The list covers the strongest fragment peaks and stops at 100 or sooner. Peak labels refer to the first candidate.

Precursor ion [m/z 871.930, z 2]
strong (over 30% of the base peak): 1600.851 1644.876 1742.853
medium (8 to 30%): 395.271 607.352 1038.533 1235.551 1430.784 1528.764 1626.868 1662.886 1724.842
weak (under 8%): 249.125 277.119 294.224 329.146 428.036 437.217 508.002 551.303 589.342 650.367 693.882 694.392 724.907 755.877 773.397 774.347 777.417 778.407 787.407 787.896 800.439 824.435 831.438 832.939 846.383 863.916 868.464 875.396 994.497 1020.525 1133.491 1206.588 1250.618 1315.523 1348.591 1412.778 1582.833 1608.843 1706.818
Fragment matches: {"y2": 294.224, "y3": 395.271, "y5": 607.352, "y6": 774.347, "y7": 875.396, "y12": 1528.764, "b3": 329.146, "b7": 868.464, "b11": 1348.591, "y5-H2O": 589.342, "y7-H3PO4": 777.417, "y12-H3PO4": 1430.784, "y12-H2O++": 755.877, "b9-H3PO4": 1038.533, "b11-H3PO4": 1250.618, "parent": 1742.853}
Candidate sequences:
- VDNLTYR[Label:13C(6)]TS[Phospho]PDTLR[Label:13C(6)], probability 0.95
Formula: C58[13C]12H116N21O28P
Calculated mass: 1741.8439 Da
Measured neutral mass: 1741.845 Da

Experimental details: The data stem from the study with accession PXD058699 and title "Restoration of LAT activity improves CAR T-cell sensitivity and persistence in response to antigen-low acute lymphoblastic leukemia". Sample: Homo sapiens. Peptides were produced with trypsin as the protease. Instrument used: Q Exactive HF-X. Fragment peaks have been charge-reduced to 1+ wherever their charge could be determined.